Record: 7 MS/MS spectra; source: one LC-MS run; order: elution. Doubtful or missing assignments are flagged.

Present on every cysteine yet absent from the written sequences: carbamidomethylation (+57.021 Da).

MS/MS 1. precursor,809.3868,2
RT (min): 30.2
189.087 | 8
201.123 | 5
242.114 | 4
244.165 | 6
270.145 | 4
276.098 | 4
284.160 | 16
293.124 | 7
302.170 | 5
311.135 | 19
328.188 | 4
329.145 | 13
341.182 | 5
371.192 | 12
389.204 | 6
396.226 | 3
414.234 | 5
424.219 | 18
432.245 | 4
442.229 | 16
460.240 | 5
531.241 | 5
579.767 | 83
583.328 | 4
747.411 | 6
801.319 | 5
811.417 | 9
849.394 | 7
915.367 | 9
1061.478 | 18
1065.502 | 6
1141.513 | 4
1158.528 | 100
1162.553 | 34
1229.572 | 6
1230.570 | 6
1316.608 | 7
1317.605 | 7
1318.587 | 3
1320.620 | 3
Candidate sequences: {"TSLSAPPN(+0.98)SSSTENPK": "good"}
Fragment matches: 1158.528 is y11 | 579.767 is y11++ | 1061.478 is y10 | 442.229 is b5-H2O | 284.160 is b3-H2O | 371.192 is b4-H2O | 189.087 is b2 | 849.394 is y8 | 1316.608 is y13 | 1317.605 is y13 isotope | 1230.570 is y12 isotope | 244.165 is y2 | 389.204 is b4 | 1229.572 is y12 | 460.240 is b5 | 201.123 is int(SL) | 531.241 is y10++ | 341.182 is y3-NH3 | 302.170 is b3 | 432.245 is a5 | 1141.513 is y11-NH3

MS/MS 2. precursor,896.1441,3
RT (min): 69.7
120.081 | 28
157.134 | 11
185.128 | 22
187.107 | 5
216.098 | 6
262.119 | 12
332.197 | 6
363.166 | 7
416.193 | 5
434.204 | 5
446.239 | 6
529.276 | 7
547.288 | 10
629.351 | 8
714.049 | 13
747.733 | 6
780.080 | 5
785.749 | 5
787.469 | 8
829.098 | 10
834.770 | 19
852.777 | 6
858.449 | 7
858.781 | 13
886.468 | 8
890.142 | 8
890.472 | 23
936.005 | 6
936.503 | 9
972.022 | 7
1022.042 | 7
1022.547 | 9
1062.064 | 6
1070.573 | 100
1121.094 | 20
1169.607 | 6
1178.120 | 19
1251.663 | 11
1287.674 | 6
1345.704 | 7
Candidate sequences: {"IAFNTPTAVQKEEARQDVEALLSR": "good"}
Fragment matches: 1070.573 is y19++ | 120.081 is F immonium | 890.472 is p-NH3+++ | 185.128 is b2 | 1121.094 is y20++ | 1178.120 is y21++ | 834.770 is y22+++ | 858.781 is y23+++ isotope | 262.119 is int(FN) | 157.134 is a2 | 1251.663 is y22++ | 547.288 is b5 | 1022.547 is y18++ isotope | 936.503 is y16++ isotope | 629.351 is y11++ | 890.142 is p-H2O+++ | 886.468 is y15++ | 787.469 is y7 | 529.276 is b5-H2O | 858.449 is y23+++ | 363.166 is int(FNT) | 1022.042 is y18++ | 216.098 is int(NT) | 332.197 is b3 | 936.005 is y16++ | 446.239 is b4 | 1062.064 is y19-NH3++ | 434.204 is int(AFNT) | 785.749 is y21+++

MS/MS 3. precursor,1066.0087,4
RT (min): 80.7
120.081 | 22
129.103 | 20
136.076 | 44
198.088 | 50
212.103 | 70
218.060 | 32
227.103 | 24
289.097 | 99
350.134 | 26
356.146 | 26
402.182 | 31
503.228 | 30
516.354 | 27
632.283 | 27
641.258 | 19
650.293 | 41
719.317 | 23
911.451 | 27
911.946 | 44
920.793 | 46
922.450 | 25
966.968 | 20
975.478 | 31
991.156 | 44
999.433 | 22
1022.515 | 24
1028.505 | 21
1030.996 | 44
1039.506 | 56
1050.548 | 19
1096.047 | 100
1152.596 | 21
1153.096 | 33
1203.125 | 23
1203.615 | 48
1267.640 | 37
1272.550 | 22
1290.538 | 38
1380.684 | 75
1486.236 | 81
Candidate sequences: {"GCALTFSFDYQPNPEETLLQQNGTQEEIKCMDQIKK": "firm"}
Fragment matches: 1096.047 is y18++ | 289.097 is b3 | 1486.236 is y25++ | 1380.684 is y23++ | 212.103 is int(PN) | 1039.506 is y17++ | 920.793 is y23+++ | 991.156 is y25+++ | 911.946 is y15++ isotope | 136.076 is Y immonium | 1030.996 is y17-NH3++ | 650.293 is b6 | 1290.538 is b11 | 1267.640 is y21++ | 1153.096 is y19++ isotope | 218.060 is b2 | 975.478 is y16++ | 402.182 is b4 | 503.228 is b5 | 632.283 is b6-H2O | 516.354 is y4 | 911.451 is y15++ | 350.134 is int(SFD) | 356.146 is int(PEE) | 922.450 is y7 | 227.103 is int(PE) | 719.317 is b7-H2O | 1203.125 is y20++ | 1272.550 is b11-H2O | 120.081 is F immonium | 999.433 is b9 | 1152.596 is y19++ | 129.103 is y1-H2O | 966.968 is y16-NH3++ | 1050.548 is y8

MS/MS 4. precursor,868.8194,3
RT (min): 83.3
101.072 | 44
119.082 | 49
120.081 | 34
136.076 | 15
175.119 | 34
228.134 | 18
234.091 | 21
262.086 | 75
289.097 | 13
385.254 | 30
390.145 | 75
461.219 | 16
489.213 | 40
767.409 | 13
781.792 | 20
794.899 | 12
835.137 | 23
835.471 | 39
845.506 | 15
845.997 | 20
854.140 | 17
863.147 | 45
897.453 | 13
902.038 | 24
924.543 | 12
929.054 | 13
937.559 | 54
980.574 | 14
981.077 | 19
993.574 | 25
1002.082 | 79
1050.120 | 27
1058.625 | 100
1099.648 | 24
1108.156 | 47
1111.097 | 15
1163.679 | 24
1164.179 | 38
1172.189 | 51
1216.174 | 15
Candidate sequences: {"TCQVLEALNVLVNRPNIREPLR": "good"}
Fragment matches: 1058.625 is y18++ | 1002.082 is y17++ | 262.086 is b2 | 390.145 is b3 | 937.559 is y16++ | 1172.189 is y20++ | 1108.156 is y19++ | 863.147 is p-NH3+++ | 101.072 is Q immonium | 489.213 is b4 | 835.471 is y21+++ isotope | 1164.179 is y20-NH3++ isotope | 175.119 is y1 | 385.254 is y3 | 993.574 is y17-NH3++ | 902.038 is y15++ | 1163.679 is y20-NH3++ | 1099.648 is y19-NH3++ | 835.137 is y21+++ | 234.091 is a2 | 781.792 is y20+++ | 228.134 is int(QV) | 461.219 is a4 | 845.506 is y14++ | 897.453 is b8-H2O | 929.054 is y16-NH3++ | 289.097 is int(CQ)

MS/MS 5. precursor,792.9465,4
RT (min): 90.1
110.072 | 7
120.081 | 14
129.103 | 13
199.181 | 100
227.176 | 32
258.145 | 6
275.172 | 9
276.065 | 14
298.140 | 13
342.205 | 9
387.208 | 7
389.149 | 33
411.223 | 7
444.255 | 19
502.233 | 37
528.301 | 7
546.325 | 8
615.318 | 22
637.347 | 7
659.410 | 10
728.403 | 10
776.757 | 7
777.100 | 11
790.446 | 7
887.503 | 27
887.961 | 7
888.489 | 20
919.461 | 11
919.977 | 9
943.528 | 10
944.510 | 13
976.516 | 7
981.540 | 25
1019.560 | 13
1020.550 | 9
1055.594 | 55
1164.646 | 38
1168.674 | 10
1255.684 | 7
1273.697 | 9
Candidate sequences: {"IIDCLLLPHAVLQQEKELPAPMLSAIQK": "good"}
Fragment matches: 199.181 is a2 | 1055.594 is y10 | 1164.646 is y21++ | 502.233 is b4 | 389.149 is int(IDC) | 227.176 is b2 | 887.503 is y8 | 981.540 is y26+++ | 615.318 is b5 | 444.255 is y8++ | 276.065 is int(DC) | 129.103 is y1-H2O | 1168.674 is y11 | 659.410 is y6 | 728.403 is b6 | 275.172 is y2 | 342.205 is b3 | 546.325 is y5 | 528.301 is y10++ | 790.446 is y7 | 1255.684 is b22++ | 776.757 is y21+++ | 411.223 is int(ELPA) | 387.208 is int(CLL) | 110.072 is H immonium | 258.145 is y2-NH3

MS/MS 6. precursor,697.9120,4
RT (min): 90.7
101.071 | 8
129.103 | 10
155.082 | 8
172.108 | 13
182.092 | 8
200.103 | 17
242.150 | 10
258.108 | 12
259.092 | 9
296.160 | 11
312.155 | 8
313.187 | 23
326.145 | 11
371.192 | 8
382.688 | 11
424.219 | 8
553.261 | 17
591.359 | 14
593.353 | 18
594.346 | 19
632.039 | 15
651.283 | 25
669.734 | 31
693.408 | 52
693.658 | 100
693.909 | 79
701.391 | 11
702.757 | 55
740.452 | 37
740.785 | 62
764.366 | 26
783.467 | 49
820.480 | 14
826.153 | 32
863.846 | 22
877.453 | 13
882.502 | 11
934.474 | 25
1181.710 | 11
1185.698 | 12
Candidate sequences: {"QALQEIVILPSLRPELFTGLRAPAR": "good"}
Fragment matches: 693.658 is p-NH3++++ | 693.909 is p-NH3++++ isotope | 702.757 is y19+++ | 693.408 is p-H2O++++ | 783.467 is y21+++ | 740.452 is y7 | 826.153 is y22+++ | 669.734 is y18+++ | 313.187 is b3 | 863.846 is y23+++ | 594.346 is y16+++ | 200.103 is b2 | 553.261 is b5-NH3 | 632.039 is y17+++ | 172.108 is y3++ | 258.108 is int(QE) | 882.502 is y16-NH3++ | 296.160 is b3-NH3 | 242.150 is int(LQ) | 371.192 is int(LQE) | 101.071 is a1 | 182.092 is b2-H2O | 424.219 is b4-NH3

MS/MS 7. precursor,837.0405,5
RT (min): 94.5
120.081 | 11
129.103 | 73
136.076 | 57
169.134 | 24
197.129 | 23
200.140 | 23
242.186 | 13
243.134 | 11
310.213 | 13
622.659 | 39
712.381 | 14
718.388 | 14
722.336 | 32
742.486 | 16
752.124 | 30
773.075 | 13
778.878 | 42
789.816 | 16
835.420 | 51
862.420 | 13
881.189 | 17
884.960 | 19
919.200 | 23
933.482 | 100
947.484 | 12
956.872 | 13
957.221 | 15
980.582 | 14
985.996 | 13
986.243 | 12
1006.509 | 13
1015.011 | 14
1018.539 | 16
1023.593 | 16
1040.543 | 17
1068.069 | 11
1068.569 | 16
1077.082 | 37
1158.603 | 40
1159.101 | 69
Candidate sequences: {"IKFSDVLHTIKEHAFVASEYPVILSIEDHCSIAQQR": "tentative"}
Fragment matches: 933.482 is y16++ | 1159.101 is b20++ isotope | 136.076 is Y immonium | 835.420 is y14++ | 778.878 is y13++ | 1158.603 is b20++ | 622.659 is y16+++ | 1077.082 is b19++ | 722.336 is y12++ | 169.134 is int(PV-CO) | 197.129 is int(PV) | 884.960 is y15++ | 1068.569 is b19-NH3++ | 718.388 is b19+++ | 1015.011 is y17++ | 310.213 is int(PVI) | 862.420 is y7 | 242.186 is b2 | 1006.509 is y17-NH3++ | 120.081 is F immonium | 1068.069 is b19-H2O++ | 243.134 is int(IE)

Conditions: Source species: Homo sapiens. Experimental condition: extract: whole proteome; method: triplex SILAC (light/medium/heavy), basic reversed-phase fractionation, Q Exactive; silac mix: light DMSO, medium lenalidomide 1 uM, heavy lenalidomide 10 uM; fraction: 10. enzyme=trypsin. Fragmentation | HCD.